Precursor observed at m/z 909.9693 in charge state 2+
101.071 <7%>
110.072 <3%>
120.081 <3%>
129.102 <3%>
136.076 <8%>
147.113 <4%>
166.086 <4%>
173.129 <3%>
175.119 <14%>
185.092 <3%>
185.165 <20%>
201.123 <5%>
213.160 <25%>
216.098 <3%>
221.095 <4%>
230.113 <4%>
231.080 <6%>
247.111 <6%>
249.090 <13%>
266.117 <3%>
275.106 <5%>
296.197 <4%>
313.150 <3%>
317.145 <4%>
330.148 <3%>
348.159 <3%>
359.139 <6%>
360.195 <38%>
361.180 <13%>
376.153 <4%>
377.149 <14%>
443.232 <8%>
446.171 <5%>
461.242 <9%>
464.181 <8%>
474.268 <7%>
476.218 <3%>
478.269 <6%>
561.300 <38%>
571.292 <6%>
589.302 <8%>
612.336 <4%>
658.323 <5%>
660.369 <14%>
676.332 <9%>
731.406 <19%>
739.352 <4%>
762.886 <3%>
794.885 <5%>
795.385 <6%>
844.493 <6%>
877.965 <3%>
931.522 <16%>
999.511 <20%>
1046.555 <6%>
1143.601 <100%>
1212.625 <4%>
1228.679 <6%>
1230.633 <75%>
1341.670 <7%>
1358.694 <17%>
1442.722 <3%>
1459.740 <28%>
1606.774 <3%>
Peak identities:
175.119	y1 +R
361.180	y3 +GE
474.268	y4 +L
561.300	y5 +S
660.369	y6 +V
731.406	y7 +A
844.493	y8 +L
931.522	y9 +S
1046.555	y10 +D
1143.601	y11 +P
1230.633	y12 +S
1358.694	y13 +Q
1459.740	y14 +T
1606.774	y15 +M(+15.99)
213.160	b2 +IV
360.195	b3 +M(+15.99)
461.242	b4 +T
589.302	b5 +Q
676.332	b6 +S
1212.625	y12-18
1341.670	y13-17
1442.722	y14-17
794.885	y15-18^2
795.385	y15-17^2
296.197	b3-64
443.232	b4-18
571.292	b5-18
612.336	b6-64
658.323	b6-18
185.165	a2
877.965	precursor-64^2
173.129	int SL-28
185.092	int SP
201.123	int SL
216.098	int QS
221.095	int M(+15.99)T-28
230.113	int TQ
231.080	int M(+15.99)T-18
247.111	int VM(+15.99)
249.090	int M(+15.99)T
313.150	int QSP
317.145	int TQS
330.148	int VM(+15.99)T-18
348.159	int VM(+15.99)T
359.139	int M(+15.99)TQ-18
377.149	int M(+15.99)TQ
464.181	int M(+15.99)TQS
476.218	int VM(+15.99)TQ
101.071	imm(Q)
Candidate sequences: {"IVM(+15.99)TQSPDSLAVSLGER": "high"}
PTMs: oxidation on M3; Residues whose order the peaks leave open: I1-V2, G15-E16

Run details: The sample analysed here came from Homo sapiens. The sample: material: saliva; clinical group: healthy; fraction: 4. Fragmented using HCD.